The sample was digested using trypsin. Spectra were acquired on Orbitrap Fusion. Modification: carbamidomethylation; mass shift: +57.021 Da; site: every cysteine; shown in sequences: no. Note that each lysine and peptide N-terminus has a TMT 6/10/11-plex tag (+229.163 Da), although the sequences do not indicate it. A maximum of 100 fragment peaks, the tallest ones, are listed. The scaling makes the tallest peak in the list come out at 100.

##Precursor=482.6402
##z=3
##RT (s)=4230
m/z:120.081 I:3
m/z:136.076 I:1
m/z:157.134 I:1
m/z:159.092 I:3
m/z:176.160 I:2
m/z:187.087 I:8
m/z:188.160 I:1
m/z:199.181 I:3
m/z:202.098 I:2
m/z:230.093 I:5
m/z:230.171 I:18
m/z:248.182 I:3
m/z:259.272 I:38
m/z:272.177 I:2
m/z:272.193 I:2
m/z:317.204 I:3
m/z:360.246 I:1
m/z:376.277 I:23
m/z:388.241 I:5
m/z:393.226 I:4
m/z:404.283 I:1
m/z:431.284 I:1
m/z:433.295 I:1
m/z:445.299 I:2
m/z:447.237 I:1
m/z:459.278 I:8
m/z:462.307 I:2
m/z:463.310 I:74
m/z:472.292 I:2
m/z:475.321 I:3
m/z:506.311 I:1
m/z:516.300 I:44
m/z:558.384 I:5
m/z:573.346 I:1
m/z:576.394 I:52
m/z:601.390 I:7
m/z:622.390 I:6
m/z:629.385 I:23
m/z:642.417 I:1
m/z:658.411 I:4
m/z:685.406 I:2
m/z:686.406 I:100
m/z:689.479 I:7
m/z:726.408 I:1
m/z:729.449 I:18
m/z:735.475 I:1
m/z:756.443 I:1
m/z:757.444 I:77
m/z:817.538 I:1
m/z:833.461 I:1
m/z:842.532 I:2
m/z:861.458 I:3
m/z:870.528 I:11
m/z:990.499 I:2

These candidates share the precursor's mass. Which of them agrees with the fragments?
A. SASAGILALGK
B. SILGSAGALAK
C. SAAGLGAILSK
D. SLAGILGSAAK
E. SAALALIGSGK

SAAGLGAILSK, option C. b and y ions matched: 4 for A, 2 for B, 13 for C, 3 for D and 5 for E.

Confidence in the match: confident
Peak identities: 230.171: intact tag | 317.204: b1 | 360.246: a2 | 376.277: y1 | 388.241: b2 | 431.284: a3 | 445.299: y2-H2O | 459.278: b3 | 463.310: y2 | 516.300: b4 | 558.384: y3-H2O | 576.394: y3 | 601.390: a5 | 629.385: b5 | 658.411: a6 | 686.406: b6 | 689.479: y4 | 729.449: a7 | 757.444: b7 | 817.538: y6 | 842.532: a8 | 870.528: b8